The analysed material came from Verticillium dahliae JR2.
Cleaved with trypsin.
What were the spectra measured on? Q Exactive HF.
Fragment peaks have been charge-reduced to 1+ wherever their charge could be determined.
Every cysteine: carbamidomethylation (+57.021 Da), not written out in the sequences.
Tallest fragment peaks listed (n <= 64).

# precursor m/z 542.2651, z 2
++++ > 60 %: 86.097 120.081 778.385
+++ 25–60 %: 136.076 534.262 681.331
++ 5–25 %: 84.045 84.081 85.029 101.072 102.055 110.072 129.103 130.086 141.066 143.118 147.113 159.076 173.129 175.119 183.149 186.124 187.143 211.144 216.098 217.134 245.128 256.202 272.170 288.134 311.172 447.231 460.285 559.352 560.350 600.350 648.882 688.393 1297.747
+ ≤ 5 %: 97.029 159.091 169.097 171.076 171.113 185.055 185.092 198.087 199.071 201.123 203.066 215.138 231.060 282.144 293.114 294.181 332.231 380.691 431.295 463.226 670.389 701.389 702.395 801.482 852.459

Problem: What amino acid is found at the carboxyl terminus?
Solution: That is arginine (R).

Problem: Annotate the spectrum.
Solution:
  120.081 F immonium
  141.066 b2-18
  159.076 b2
  175.119 y1
  217.134 internal FP-28
  245.128 internal FP
  288.134 b3-18
  380.691 y7-18^2+
  447.231 y4
  463.226 y8^2+
  534.262 y5
  681.331 y6
  778.385 y7

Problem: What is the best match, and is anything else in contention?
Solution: GTFPFSANSR - high

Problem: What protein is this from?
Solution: Dihydrolipoyl dehydrogenase (BJF96_g10033, A0A2J8D0L6), residues 419 to 428.